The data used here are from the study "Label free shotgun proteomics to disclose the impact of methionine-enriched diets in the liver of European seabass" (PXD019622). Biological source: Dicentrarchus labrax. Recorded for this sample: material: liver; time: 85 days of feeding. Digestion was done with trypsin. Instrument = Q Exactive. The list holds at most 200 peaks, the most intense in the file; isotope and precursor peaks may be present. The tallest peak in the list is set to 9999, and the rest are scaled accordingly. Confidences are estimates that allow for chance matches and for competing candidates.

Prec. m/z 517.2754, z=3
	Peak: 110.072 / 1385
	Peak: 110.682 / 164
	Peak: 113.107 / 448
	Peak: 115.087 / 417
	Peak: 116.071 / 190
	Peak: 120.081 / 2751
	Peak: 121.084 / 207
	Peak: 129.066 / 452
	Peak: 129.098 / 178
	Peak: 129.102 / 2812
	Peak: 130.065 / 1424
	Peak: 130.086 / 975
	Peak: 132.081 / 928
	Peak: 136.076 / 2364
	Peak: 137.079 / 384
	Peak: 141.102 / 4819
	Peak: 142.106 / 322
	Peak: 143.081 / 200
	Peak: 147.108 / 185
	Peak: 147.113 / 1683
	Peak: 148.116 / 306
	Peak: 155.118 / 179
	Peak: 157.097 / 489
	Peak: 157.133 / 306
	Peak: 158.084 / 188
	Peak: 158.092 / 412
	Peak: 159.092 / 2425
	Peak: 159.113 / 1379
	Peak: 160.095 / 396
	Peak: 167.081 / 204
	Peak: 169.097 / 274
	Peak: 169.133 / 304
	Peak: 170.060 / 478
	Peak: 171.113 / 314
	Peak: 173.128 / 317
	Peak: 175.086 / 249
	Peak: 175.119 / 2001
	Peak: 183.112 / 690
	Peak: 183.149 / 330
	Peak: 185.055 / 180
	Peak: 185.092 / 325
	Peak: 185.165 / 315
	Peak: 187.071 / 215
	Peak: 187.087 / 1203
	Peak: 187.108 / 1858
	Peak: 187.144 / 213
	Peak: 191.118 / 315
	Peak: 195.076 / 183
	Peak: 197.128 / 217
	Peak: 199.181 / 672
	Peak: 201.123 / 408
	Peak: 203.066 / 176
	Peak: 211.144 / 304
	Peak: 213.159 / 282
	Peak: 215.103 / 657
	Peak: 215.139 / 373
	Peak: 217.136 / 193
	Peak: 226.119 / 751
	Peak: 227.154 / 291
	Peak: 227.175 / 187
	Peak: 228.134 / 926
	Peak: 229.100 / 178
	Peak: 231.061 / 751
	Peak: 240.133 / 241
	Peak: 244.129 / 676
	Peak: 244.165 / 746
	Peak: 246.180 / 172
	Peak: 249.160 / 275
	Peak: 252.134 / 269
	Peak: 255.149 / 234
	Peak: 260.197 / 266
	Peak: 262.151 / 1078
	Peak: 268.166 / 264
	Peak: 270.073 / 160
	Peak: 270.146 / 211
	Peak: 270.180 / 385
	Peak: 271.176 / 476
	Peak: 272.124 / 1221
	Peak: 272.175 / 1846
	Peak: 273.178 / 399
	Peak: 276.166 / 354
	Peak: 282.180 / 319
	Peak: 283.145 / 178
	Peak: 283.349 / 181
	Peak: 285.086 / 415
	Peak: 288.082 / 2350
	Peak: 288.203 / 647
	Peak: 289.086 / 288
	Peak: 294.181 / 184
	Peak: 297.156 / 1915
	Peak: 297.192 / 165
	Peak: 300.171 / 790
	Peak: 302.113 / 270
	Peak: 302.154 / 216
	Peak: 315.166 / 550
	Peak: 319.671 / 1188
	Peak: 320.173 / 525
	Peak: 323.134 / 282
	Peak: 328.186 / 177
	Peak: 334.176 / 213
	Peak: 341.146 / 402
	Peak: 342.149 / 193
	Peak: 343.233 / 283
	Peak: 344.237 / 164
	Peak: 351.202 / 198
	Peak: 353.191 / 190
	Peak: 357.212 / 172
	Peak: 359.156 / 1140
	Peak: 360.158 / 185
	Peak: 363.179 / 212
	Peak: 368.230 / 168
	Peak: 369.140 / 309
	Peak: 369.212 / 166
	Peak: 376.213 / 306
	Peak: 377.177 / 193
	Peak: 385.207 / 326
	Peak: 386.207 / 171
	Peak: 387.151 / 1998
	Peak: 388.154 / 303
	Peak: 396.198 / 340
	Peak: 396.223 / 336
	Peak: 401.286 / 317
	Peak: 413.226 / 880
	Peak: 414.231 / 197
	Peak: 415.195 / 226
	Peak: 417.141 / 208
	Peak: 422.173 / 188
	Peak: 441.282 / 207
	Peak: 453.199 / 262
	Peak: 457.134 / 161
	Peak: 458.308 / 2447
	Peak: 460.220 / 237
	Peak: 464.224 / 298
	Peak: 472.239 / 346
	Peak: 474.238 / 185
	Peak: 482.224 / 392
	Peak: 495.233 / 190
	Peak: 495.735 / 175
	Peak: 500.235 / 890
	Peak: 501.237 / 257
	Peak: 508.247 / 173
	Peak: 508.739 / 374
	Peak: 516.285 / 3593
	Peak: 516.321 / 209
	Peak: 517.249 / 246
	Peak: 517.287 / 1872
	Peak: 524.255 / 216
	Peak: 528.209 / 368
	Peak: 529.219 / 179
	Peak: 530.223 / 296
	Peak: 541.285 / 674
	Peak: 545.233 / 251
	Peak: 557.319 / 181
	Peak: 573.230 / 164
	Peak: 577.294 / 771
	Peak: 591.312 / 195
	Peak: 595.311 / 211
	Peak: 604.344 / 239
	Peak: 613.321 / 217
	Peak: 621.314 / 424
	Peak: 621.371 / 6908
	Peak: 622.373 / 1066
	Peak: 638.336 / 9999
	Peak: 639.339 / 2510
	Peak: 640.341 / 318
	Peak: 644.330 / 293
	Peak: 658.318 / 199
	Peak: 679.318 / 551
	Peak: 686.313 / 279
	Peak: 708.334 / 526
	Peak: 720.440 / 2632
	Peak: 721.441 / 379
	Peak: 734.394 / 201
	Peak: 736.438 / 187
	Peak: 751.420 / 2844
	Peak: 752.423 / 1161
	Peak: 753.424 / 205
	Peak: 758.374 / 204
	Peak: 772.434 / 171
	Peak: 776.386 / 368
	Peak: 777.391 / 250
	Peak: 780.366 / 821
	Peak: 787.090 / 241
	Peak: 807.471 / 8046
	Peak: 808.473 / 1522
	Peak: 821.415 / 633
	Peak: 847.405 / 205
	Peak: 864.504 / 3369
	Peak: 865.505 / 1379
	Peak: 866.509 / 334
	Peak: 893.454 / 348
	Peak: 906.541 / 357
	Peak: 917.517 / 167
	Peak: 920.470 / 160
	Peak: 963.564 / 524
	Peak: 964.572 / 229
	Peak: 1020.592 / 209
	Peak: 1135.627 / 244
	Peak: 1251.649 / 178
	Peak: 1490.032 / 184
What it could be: {"LWDDGVILPQHTR": 0.99}
Mods: none
Calculated monoisotopic mass: 1548.8049 Da
Intensity explained: 33%
Bonds covered: 11 of 12
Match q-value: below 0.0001
From protein: methylcrotonoyl-CoA carboxylase (si:ch211-198n5.11, A0A8P4G2N2)
Location: 561-573
Order taken from the database: L1-W2
Peak assignments: imm(H) (110.072); y1-NH3+ (158.092); imm(W) (159.092); imm(W) isotope (160.095); y1+ (175.119); int. GVI (270.180); int. DGV (272.124); a2+ (272.175); a2+ isotope (273.178); y2+ (276.166); int. DDG (288.082); int. DDG isotope (289.086); b2+ (300.171); y5++ (319.671); y5++ isotope (320.173); int. PQH (363.179); y6++ (376.213); int. DGVI (385.207); int. DGVI isotope (386.207); int. DDGV (387.151); int. DDGV isotope (388.154); y3-NH3+ (396.198); y3+ (413.226); b3+ (415.195); int. WDD (417.141); int. PQHT (464.224); y4-NH3+ (524.255); b4+ (530.223); y4+ (541.285); y5-NH3+ (621.314); y5+ (638.336); y5+ isotope (639.339); y5+ 2nd isotope (640.341); a6+ (658.318); b6+ (686.313); y6-NH3+ (734.394); y6+ (751.420); y6+ isotope (752.423); y6+ 2nd isotope (753.424); y7+ (864.504); y7+ isotope (865.505); y7+ 2nd isotope (866.509); y8+ (963.564); y8+ isotope (964.572); y9+ (1020.592); y10+ (1135.627)
Probably co-isolated: AGVSVYGIIR, 2+, precursor 517.80. Ions: b2+ (129.066); b3+ (228.134); y2+ (288.203); b4+ (315.166); y3+ (401.286); b5+ (414.231); y4+ (458.308); b6+ (577.294); y5+ (621.371); y6+ (720.440); y7+ (807.471); y8+ (906.541)